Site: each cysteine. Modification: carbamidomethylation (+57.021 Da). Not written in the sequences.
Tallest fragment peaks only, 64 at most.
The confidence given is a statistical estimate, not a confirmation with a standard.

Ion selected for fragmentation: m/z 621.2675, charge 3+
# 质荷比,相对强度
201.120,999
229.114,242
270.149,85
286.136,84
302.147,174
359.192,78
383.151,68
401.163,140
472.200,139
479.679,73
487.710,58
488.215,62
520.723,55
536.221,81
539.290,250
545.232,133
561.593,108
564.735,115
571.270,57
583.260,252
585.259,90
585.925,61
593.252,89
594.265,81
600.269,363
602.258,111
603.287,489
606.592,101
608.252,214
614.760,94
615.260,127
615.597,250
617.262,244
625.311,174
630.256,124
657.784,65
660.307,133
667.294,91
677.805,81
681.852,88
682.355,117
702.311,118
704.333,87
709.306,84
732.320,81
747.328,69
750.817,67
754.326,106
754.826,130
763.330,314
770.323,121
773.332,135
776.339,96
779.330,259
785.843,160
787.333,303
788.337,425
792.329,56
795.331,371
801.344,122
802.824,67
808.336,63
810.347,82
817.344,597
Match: DLGDAVYSEGLTPM(+15.99)SPR + a calcium ion in place of two protons (+37.947 Da) (site open) (90%)
Protein: Major capsid protein (gp32, A9J7B7); Protein's organism: Pseudomonas phage; Precursor neutral mass: 1860.781 Da
What each peak is:
- a2+, 201.120
- b2+, 229.114
- y5-CH4SO++, 270.149
- b3+, 286.136
- y5++, 302.147
- b4-H2O+, 383.151
- b4+, 401.163
- b5+, 472.200
- y5-CH4SO+, 539.290
- y15+++, 545.232
- y10++, 564.735
- b6+, 571.270
- y5+, 603.287
- prec-H2O+++, 615.260
- prec-NH3+++, 615.597
- y6+, 704.333
- y15-H2O++, 808.336
- y15++, 817.344

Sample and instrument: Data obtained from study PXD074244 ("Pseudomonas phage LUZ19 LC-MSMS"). The biological material was derived from Pseudomonas phage LUZ19. Enzymatic digestion was performed using trypsin. Spectra from impact II.